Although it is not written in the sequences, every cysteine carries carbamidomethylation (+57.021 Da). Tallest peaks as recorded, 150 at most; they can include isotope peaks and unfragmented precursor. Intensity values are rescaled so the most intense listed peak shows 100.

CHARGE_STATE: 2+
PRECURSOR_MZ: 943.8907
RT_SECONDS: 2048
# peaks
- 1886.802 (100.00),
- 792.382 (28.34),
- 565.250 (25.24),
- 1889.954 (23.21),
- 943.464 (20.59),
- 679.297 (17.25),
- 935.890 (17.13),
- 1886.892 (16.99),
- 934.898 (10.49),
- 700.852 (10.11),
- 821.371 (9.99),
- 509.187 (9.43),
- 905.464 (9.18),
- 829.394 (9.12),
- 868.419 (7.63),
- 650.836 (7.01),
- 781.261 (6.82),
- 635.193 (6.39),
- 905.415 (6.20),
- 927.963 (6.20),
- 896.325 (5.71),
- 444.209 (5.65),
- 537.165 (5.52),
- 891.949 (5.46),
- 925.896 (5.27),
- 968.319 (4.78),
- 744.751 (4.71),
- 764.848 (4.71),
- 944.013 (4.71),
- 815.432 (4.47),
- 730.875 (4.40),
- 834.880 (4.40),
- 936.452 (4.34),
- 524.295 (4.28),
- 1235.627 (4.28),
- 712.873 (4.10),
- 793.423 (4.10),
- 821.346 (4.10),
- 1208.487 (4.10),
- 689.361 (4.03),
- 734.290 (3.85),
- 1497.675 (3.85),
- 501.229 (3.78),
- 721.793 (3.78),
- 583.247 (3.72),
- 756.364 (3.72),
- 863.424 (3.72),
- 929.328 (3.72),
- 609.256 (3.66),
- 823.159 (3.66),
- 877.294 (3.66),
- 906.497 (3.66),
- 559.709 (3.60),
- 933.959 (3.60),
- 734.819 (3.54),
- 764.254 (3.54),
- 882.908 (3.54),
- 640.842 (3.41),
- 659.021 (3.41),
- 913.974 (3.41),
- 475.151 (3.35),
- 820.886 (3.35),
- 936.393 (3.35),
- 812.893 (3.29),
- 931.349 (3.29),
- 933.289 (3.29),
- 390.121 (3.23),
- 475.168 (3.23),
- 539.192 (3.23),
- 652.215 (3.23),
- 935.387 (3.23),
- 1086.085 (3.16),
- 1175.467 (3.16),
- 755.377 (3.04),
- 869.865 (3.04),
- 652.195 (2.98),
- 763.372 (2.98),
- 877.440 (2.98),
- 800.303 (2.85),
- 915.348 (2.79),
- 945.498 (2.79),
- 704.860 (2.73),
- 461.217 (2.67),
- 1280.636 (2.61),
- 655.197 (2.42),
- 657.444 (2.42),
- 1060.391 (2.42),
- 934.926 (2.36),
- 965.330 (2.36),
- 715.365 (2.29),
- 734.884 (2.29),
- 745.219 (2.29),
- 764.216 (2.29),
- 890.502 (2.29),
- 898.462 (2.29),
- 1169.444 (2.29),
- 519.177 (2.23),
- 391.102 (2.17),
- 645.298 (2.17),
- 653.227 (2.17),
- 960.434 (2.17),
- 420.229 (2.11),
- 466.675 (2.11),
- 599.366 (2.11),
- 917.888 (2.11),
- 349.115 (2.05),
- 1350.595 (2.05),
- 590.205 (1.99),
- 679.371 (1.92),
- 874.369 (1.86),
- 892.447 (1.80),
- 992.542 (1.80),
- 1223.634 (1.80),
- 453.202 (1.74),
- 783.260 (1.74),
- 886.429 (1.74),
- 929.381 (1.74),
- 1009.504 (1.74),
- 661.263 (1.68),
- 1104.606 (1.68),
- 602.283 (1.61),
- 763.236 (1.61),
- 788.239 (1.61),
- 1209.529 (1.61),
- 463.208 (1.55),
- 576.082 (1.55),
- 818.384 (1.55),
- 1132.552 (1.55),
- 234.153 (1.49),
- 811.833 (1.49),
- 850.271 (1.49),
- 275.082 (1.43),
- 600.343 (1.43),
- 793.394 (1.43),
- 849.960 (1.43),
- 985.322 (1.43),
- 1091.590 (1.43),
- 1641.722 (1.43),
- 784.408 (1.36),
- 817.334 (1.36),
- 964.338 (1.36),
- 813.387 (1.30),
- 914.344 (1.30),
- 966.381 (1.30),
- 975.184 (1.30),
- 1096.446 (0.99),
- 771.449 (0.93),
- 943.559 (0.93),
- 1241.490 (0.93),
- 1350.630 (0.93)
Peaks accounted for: y5 565.250; y6 +N 679.297; y7 +L 792.382; y8 +I 905.464; y12 1350.595; y13 +F 1497.675; b2 +CN 275.082; b5 +DFD 652.195; b6 +E 781.261; b10 1208.487; b4-H2O 519.177; b5-NH3 635.193; b6-H2O 763.236; b6-NH3 764.216; b7-H2O 877.294; precursor-H2O(2+) 934.898; precursor-NH3(2+) 935.387
Proposed sequence: CNDFDENSILNSEDSK, probability 0.90
Chemical formula: C75H115N21O34S | Theoretical neutral mass: 1885.7636 Da | Explained intensity: 19% | Cleavages seen: 9 of 15 | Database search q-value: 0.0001 | Order taken from the database: C1-N2, N7-S8, S12-K16

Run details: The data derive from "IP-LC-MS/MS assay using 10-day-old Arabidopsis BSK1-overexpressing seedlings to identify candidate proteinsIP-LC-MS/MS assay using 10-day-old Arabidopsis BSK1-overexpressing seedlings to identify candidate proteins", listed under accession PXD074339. Material from Arabidopsis thaliana was analysed. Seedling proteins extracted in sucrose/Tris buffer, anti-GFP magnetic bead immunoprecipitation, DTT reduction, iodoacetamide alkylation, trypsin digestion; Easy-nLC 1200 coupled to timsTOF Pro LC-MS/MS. Experimental condition: material: seedlings; time: 10 days; extract: anti-GFP immunoprecipitation. Digestion protease: trypsin. Spectra were recorded on timsTOF Pro using CID fragmentation.